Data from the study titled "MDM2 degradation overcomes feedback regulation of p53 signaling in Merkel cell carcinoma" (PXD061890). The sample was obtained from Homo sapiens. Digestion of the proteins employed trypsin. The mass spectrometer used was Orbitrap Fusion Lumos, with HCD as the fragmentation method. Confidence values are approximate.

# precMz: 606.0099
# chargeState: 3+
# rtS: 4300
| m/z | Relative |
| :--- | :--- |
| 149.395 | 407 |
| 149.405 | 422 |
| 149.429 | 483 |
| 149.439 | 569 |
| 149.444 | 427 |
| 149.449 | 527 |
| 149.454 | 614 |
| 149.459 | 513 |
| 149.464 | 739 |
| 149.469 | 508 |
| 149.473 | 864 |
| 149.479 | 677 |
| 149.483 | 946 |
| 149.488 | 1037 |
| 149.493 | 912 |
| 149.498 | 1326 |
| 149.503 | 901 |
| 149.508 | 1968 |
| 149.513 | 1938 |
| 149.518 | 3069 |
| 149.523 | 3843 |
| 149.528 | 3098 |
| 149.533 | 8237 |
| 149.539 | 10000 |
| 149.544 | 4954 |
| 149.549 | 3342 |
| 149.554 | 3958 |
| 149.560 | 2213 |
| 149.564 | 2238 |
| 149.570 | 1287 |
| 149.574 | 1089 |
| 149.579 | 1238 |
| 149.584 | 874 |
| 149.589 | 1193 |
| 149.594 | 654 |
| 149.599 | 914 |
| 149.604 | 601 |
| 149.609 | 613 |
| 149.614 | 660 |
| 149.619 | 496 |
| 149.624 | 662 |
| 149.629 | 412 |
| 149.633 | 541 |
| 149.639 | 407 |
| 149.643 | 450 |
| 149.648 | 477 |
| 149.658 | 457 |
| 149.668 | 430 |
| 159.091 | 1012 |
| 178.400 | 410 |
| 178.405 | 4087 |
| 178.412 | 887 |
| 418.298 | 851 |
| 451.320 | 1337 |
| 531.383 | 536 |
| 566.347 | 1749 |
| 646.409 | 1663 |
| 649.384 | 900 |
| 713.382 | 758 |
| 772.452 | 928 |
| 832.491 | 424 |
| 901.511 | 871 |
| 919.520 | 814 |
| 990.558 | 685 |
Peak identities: y1 at 451.320 | y2 at 566.347 | y3 at 713.382 | b1 at 418.298 | b2 at 531.383 | b3 at 646.409 | b4 at 832.491 | b5 at 919.520 | b6 at 990.558 | y3-CH4SO at 649.384 | b5-H2O at 901.511 | imm. W at 159.091
Potential peptides: {"[TMTpro]-LIDWSALM[Oxidation]DK[TMTpro]": 0.90}
PTMs: a TMTpro tag on the N-terminus, oxidation on M8 and a TMTpro tag on K10
Calculated monoisotopic mass: 1815.0098 Da
Precursor mass error: -1.0 ppm
Bonds covered: 9 of 9
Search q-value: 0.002
Protein match: Serine/threonine-protein kinase N2 (PKN2, Q16513)
Position in protein: 918-927
Measured neutral mass: 1815.008 Da